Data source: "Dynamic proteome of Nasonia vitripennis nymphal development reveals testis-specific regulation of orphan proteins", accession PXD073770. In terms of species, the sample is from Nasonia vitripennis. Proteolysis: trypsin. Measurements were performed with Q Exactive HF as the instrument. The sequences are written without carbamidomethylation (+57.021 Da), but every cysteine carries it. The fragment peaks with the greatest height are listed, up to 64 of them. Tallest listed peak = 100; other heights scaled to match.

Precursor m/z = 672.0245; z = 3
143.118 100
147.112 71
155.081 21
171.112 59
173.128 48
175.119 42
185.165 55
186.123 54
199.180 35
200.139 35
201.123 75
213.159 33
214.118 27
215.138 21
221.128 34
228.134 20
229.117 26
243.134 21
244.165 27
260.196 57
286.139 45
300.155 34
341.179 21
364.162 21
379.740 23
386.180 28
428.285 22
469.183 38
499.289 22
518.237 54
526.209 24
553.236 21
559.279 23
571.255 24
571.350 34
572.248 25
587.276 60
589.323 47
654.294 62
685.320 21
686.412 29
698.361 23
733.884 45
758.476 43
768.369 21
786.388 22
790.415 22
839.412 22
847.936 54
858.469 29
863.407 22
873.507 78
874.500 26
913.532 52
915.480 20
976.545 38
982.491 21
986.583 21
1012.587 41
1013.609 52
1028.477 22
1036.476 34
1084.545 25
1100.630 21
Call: TFHDALTAGNLDGAKEILK (0.99)
Chemical formula: C89H144N24O29
Calculated mass: 2013.0531 Da
Precursor mass error: -0.7 ppm
Cleavages seen: 11 of 18
From protein: Leucine-rich PPR motif-containing protein, mitochondrial (A0A7M7LV84)
Location: 1026-1044
Observed mass: 2013.052 Da
What each peak is:
ion	m/z
y1	147.112
y2	260.196
y7	758.476
y7^2	379.740
y8	873.507
y9	986.583
y10	1100.630
y17^3	589.323
b3	386.180
b5	572.248
b6	685.320
b7	786.388
b10	1028.477
b7-18	768.369
b8-18	839.412
a2	221.128
internal LDG	286.139
internal DAL	300.155